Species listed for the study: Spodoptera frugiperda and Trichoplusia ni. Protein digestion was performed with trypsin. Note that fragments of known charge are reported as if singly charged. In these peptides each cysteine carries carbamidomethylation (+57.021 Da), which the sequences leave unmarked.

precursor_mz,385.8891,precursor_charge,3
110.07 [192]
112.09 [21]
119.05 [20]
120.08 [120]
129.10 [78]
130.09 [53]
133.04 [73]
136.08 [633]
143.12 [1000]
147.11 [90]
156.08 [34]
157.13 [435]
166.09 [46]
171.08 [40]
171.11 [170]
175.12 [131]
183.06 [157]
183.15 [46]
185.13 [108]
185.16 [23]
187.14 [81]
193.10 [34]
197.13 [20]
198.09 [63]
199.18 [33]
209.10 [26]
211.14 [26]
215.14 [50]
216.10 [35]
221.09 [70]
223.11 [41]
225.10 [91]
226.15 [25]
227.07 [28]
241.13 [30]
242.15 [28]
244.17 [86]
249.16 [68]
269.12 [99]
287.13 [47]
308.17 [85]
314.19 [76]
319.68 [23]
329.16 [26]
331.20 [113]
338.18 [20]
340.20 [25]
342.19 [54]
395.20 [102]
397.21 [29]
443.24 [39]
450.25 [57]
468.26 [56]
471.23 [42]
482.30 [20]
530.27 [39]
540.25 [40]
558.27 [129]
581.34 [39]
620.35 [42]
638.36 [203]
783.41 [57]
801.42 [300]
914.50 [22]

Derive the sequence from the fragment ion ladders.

Precursor m/z = 385.8891, charge = 3+, neutral mass = 1154.645 Da.

y series (read from the C-terminus; start 19.018, water plus a proton):
y1 147.11: +128.09 = K
y2 244.17: +97.06 = P
y3 331.20: +87.03 = S
y4 468.26: +137.06 = H
y5 581.34: +113.08 = L/I
y6 638.36: +57.02 = G
y7 801.42: +163.06 = Y
y8 914.50: +113.08 = L/I
The whole peptide (MH+) lies 241.15 above the last y ion, matching a gap (could be L/I + Q, in either order)

b ladder (N-terminus first), start = proton (1.007):
b2 171.11: +170.10 = a gap (could be A + V, or G + L/I, in either order)
b3 242.15: +71.04 = A

Result: {170.10}ALYGLHSPK, incomplete where a mass is shown. Any L could be I.

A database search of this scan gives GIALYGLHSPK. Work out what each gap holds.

The gap of 170.10 is GI, calculated 170.106.
Peptide mass: 1154.645 Da (calculated).

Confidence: 99%
Identified fragments:
143.12 a2
136.08 immonium Y
157.13 int. IA-CO
801.42 y7
638.36 y6
110.07 immonium H
171.11 b2
331.20 y3
185.13 int. IA
395.20 int. GLHS
225.10 int. HS
147.11 y1
244.17 y2
308.17 int. GLH
129.10 y1-H2O
221.09 int. YG
450.25 y4-H2O
783.41 y7-H2O
468.26 y4
130.09 y1-NH3
471.23 int. YGLH
620.35 y6-H2O
581.34 y5
193.10 int. YG-CO
242.15 b3
226.15 y2-H2O
319.68 y6++
914.50 y8
338.18 int. LHS